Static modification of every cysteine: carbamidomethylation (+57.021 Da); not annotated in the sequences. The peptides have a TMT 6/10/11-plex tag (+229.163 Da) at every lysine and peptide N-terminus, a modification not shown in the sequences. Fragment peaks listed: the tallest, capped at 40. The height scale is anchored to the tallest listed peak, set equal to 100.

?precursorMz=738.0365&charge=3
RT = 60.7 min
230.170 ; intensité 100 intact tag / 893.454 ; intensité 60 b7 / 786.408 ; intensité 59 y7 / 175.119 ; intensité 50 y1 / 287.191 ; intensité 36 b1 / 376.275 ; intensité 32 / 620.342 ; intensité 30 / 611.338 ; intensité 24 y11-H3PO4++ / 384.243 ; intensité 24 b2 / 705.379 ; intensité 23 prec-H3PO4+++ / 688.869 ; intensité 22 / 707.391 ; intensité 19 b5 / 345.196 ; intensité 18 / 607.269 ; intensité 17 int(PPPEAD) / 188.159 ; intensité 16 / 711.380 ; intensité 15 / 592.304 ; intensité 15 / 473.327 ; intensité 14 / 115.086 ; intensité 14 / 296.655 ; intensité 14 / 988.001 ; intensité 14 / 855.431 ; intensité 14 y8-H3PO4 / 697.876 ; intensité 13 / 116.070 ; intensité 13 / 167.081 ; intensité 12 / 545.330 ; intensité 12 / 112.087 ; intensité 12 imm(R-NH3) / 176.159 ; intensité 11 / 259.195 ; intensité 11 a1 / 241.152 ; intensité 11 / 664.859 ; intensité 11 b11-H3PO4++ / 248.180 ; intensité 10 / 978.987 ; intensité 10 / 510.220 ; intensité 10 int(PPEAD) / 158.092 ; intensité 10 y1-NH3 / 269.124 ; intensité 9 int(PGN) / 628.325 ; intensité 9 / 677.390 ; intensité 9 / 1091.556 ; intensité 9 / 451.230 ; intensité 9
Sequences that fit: {"GPPPEADLPRS(+79.97)PGNLTER": 0.90}
Modifications: phosphorylation on S11 | Formula: C89[13C]4H152N26[15N]O33P | Precursor error: -0.5 ppm | Measured neutral mass: 2211.088 Da

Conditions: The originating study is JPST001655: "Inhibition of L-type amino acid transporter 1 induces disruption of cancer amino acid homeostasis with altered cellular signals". The sample analysed here came from Homo sapiens. Sample details: material: biliary tract cancer cells; strain: KKU-055; time: 30 min; extract: Fe(III)-IMAC phosphopeptide enrichment. Digest: trypsin. Acquired on Q Exactive.